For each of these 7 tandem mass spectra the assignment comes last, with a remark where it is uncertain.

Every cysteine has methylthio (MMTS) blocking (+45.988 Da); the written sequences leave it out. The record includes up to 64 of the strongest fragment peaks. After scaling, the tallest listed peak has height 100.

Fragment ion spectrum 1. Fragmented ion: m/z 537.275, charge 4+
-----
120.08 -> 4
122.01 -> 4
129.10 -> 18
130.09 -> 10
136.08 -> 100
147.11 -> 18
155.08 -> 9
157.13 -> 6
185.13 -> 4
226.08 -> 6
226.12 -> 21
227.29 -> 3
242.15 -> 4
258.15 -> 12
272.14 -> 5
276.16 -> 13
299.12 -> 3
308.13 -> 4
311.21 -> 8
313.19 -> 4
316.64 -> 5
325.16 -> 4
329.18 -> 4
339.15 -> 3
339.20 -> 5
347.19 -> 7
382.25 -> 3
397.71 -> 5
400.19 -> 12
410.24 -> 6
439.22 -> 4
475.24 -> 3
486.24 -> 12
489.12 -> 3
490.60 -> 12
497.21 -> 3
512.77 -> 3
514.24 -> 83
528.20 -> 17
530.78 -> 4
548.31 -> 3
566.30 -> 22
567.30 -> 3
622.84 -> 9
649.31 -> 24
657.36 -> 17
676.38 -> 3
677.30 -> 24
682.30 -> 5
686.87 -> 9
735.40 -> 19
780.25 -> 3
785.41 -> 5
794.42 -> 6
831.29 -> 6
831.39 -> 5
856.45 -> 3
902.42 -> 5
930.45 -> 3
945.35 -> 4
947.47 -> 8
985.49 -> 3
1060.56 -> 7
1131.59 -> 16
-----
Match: RDQNYPGAIAIH[Oxidation]HPNVAEK
Confidence in the match: fairly high
PTMs: oxidation on H12; Chemical formula: C93H144N30O29
Labelled peaks: 129.10 [y1-18], 130.09 [y1-17], 136.08 [imm. Y], 147.11 [y1], 155.08 [internal-PG], 157.13 [internal-AI-28], 185.13 [internal-AI], 226.12 [internal-PGA], 242.15 [internal-GAI], 258.15 [y2-18], 272.14 [b2], 276.16 [y2], 313.19 [internal-GAIA], 329.18 [y6(2+)], 339.15 [b5(2+)], 339.20 [internal-PGAI], 347.19 [y3], 397.71 [y7(2+)], 400.19 [b3], 410.24 [internal-PGAIA], 475.24 [internal-AIH[Oxidation]H], 486.24 [a4], 490.60 [y14(3+)], 497.21 [b4-17], 514.24 [b4], 530.78 [y9(2+)], 566.30 [y10(2+)], 622.84 [y11(2+)], 649.31 [a5], 657.36 [y6], 677.30 [b5], 686.87 [y13(2+)], 735.40 [y14(2+)], 794.42 [y7], 902.42 [b8], 930.45 [y8-17], 947.47 [y8], 1060.56 [y9], 1131.59 [y10]

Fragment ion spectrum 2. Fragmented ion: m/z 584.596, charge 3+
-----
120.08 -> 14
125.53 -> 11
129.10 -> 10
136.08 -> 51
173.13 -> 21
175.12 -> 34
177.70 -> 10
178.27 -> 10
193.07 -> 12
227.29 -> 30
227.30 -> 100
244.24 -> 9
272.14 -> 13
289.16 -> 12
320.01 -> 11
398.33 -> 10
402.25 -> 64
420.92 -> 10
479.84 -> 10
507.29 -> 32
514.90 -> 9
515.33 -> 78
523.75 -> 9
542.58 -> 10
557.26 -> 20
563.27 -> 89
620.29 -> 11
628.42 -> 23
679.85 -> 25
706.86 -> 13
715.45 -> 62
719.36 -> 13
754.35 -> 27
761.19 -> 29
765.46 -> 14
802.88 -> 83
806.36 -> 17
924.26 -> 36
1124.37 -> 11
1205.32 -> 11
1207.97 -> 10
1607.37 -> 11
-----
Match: M[Oxidation]PCTEDYLSLILNR with a sodium ion in place of a proton (+21.982 Da) (unlocalised)
Confidence in the match: fairly high
Labelled peaks: 136.08 [imm. Y], 175.12 [y1], 272.14 [y2-17], 289.16 [y2], 402.25 [y3], 515.33 [y4], 563.27 [precursor-64(3+)], 628.42 [y5], 679.85 [y11(2+)], 715.45 [y6], 754.35 [y12(2+)], 761.19 [b6], 802.88 [y13(2+)], 924.26 [b7], 1124.37 [b9]

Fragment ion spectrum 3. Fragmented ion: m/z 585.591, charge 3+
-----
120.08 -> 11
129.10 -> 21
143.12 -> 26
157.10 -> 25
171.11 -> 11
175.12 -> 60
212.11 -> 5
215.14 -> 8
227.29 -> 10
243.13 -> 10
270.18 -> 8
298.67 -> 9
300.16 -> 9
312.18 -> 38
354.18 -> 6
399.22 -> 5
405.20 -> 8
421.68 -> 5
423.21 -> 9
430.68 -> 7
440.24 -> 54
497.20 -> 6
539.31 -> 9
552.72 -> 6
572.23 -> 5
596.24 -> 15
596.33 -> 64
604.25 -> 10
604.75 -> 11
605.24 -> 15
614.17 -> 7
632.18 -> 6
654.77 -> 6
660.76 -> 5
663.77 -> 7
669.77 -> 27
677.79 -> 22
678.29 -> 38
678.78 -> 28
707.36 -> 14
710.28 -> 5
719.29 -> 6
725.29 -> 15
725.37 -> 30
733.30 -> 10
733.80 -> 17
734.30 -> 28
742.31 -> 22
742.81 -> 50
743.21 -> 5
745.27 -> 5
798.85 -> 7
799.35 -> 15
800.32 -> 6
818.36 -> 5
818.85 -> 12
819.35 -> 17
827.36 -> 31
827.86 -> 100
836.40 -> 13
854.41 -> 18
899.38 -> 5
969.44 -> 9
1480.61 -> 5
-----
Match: VGIEFSEDEEGVQHR, carrying an aluminium ion in place of three protons (+23.958 Da) at an undetermined site
Confidence in the match: fairly high
Labelled peaks: 120.08 [imm. F], 129.10 [a2], 143.12 [internal-GI-28], 157.10 [b2], 171.11 [internal-GI], 175.12 [y1], 212.11 [y3-17(2+)], 215.14 [internal-IE-28], 243.13 [internal-IE], 270.18 [b3], 298.67 [y5(2+)], 300.16 [internal-GIE], 312.18 [y2], 354.18 [y6-18(2+)], 399.22 [b4], 423.21 [y3-17], 440.24 [y3], 539.31 [y4], 552.72 [y9-18(2+)], 596.24 [y10-18(2+)], 596.33 [y5], 605.24 [y10(2+)], 669.77 [y11-18(2+)], 678.78 [y11(2+)], 707.36 [y6-18], 725.37 [y6], 734.30 [y12-18(2+)], 819.35 [y14-18(2+)], 836.40 [y7-18], 854.41 [y7], 969.44 [y8]

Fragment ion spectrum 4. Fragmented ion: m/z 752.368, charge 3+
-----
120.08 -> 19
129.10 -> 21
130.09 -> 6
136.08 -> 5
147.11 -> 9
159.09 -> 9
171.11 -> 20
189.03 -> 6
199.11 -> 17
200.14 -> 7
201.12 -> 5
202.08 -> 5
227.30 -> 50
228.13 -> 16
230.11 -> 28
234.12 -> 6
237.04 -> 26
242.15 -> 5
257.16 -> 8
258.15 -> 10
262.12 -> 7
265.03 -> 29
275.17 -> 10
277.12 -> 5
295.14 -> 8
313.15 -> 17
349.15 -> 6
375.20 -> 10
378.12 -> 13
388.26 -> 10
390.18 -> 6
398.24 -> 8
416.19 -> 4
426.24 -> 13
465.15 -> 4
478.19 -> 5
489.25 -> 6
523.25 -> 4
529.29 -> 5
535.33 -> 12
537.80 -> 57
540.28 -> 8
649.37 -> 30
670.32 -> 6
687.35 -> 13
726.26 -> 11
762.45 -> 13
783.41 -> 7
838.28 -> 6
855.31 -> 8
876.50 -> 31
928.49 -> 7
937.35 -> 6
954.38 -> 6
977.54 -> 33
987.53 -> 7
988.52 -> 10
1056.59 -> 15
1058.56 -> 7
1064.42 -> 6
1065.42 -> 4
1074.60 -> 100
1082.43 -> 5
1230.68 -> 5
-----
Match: DCLSNFQ[Deamidated]VAGVPTNINFLQK
Confidence in the match: medium
Runners-up: DCLSN[Deamidated]FQVAGVPTNINFLQK (very low)
Labelled peaks (first sequence): 120.08 [imm. F], 129.10 [y1-18], 130.09 [y1-17], 147.11 [y1], 171.11 [internal-VA], 199.11 [internal-PT], 200.14 [internal-NI-28], 201.12 [internal-LS], 202.08 [internal-SN], 228.13 [internal-NI], 234.12 [internal-NF-28], 237.04 [a2], 242.15 [internal-LQ], 257.16 [y2-18], 258.15 [y2-17], 262.12 [internal-NF], 265.03 [b2], 275.17 [y2], 277.12 [internal-FQ[Deamidated]], 295.14 [internal-PTN-18], 313.15 [internal-PTN], 349.15 [internal-SNF], 375.20 [internal-INF], 378.12 [b3], 388.26 [y3], 426.24 [internal-PTNI], 465.15 [b4], 478.19 [internal-SNFQ[Deamidated]], 489.25 [internal-NINF], 529.29 [y9-17(2+)], 535.33 [y4], 537.80 [y9(2+)], 540.28 [internal-PTNIN], 649.37 [y5], 687.35 [internal-PTNINF], 726.26 [b6], 762.45 [y6], 838.28 [b7-17], 855.31 [b7], 876.50 [y7], 937.35 [b8-17], 954.38 [b8], 977.54 [y8], 987.53 [y18-17(2+)], 1056.59 [y9-18], 1064.42 [b10-18], 1074.60 [y9], 1082.43 [b10], 1230.68 [y11]

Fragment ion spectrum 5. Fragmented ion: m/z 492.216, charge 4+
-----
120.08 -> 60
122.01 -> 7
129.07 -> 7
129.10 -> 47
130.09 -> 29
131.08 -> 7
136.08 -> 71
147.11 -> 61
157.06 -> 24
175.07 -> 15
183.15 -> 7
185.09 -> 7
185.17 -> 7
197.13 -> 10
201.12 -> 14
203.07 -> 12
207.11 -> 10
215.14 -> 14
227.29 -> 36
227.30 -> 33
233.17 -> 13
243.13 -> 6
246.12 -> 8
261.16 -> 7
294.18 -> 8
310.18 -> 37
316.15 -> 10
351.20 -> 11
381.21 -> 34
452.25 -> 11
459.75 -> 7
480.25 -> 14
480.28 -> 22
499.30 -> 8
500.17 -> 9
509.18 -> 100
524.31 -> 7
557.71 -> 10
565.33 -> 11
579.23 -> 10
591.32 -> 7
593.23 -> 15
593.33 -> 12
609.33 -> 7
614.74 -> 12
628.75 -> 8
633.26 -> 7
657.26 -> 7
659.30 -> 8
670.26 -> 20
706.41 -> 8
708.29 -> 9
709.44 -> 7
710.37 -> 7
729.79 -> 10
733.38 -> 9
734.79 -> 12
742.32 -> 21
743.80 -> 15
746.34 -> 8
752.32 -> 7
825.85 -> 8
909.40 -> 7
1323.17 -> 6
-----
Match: SDLFADESNPAATEVAYK with a potassium ion in place of a proton (+37.956 Da) (unlocalised)
Confidence in the match: fairly high
Labelled peaks: 120.08 [imm. F], 129.10 [y1-18], 130.09 [y1-17], 136.08 [imm. Y], 147.11 [y1], 175.07 [a2], 203.07 [b2], 310.18 [y2], 316.15 [b3], 381.21 [y3], 480.28 [y4], 591.32 [y5-18], 609.33 [y5], 659.30 [y12(2+)], 708.29 [y13-17(2+)], 710.37 [y6], 752.32 [y14(2+)], 825.85 [y15(2+)]

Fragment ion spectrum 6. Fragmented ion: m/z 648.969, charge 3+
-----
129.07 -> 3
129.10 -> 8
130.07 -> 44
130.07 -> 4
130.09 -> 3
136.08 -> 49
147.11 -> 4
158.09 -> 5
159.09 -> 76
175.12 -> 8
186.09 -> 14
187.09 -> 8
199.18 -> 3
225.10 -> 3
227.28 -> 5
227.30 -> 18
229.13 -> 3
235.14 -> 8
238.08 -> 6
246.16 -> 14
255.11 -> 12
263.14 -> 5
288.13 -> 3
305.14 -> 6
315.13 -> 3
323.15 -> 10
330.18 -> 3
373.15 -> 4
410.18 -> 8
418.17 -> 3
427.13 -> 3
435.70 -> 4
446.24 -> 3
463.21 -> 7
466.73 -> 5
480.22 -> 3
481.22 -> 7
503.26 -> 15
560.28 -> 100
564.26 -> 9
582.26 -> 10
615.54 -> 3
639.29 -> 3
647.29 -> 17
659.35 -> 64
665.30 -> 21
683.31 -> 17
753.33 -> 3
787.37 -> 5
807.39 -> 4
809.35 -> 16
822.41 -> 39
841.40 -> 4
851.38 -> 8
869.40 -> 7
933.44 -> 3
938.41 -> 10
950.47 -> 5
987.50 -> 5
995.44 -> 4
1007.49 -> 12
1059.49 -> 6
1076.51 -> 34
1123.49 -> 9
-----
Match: NAHSATTWS[Dehydrated]GQYVGGAEAR
Confidence in the match: fairly high
PTMs: dehydration on S9; Chemical formula: C83H121N27O28
Labelled peaks: 129.07 [internal-GA], 136.08 [imm. Y], 158.09 [a2], 159.09 [imm. W], 175.12 [y1], 186.09 [b2], 225.10 [internal-HS], 229.13 [y2-17], 235.14 [internal-YV-28], 246.16 [y2], 255.11 [internal-S[Dehydrated]GQ], 263.14 [internal-YV], 288.13 [internal-TW], 305.14 [b3-18], 315.13 [internal-GGAE], 323.15 [b3], 330.18 [y7(2+)], 410.18 [b4], 418.17 [internal-S[Dehydrated]GQY], 446.24 [y4], 463.21 [b5-18], 466.73 [y9-18(2+)], 481.22 [b5], 503.26 [y5], 560.28 [y6], 564.26 [b6-18], 582.26 [b6], 659.35 [y7], 665.30 [b7-18], 683.31 [b7], 822.41 [y8], 841.40 [a8], 851.38 [b8-18], 869.40 [b8], 933.44 [y9-17], 938.41 [b9], 950.47 [y9], 995.44 [b10], 1007.49 [y10], 1059.49 [y11-17], 1076.51 [y11], 1123.49 [b11]

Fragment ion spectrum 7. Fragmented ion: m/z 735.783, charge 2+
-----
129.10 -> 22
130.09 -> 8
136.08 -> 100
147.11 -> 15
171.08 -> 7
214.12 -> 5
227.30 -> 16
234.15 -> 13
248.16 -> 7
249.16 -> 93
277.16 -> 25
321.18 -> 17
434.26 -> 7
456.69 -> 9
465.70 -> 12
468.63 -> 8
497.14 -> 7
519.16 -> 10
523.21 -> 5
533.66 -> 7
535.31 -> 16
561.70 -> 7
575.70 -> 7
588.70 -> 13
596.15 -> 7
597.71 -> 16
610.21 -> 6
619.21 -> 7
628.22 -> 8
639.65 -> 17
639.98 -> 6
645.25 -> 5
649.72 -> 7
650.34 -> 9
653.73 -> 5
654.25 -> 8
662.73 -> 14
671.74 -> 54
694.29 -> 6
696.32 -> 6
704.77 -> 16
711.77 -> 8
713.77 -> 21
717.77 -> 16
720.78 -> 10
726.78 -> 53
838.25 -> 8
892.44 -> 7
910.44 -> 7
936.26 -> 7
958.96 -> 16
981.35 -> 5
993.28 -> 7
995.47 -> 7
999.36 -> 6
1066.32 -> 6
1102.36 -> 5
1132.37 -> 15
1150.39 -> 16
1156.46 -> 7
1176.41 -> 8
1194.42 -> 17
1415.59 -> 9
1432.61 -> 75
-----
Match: YICDNQDTISSK + a calcium ion in place of two protons (+37.947 Da) (site open)
Confidence in the match: fairly high
Labelled peaks: 129.10 [y1-18], 130.09 [y1-17], 136.08 [imm. Y], 147.11 [y1], 234.15 [y2], 249.16 [a2], 277.16 [b2], 321.18 [y3], 434.26 [y4], 523.21 [y9(2+)], 535.31 [y5], 588.70 [y10-18(2+)], 597.71 [y10(2+)], 645.25 [y11-18(2+)], 650.34 [y6], 654.25 [y11(2+)], 726.78 [precursor-18(2+)], 892.44 [y8], 936.26 [b7], 1132.37 [b9-18], 1150.39 [b9], 1176.41 [y10-18], 1194.42 [y10]

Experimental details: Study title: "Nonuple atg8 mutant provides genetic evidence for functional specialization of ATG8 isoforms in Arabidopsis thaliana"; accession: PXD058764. Material from Arabidopsis thaliana was analysed. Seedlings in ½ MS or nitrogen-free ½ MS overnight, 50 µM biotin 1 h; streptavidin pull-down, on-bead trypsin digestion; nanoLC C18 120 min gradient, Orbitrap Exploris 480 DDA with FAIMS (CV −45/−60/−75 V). Sample conditions: strain: Col-0; material: seedlings, 7-day-old; extract: streptavidin pull-down of biotinylated proteins, on-bead trypsin digest. Digestion was done with trypsin. Recorded with HCD fragmentation (instrument: Orbitrap Exploris 480).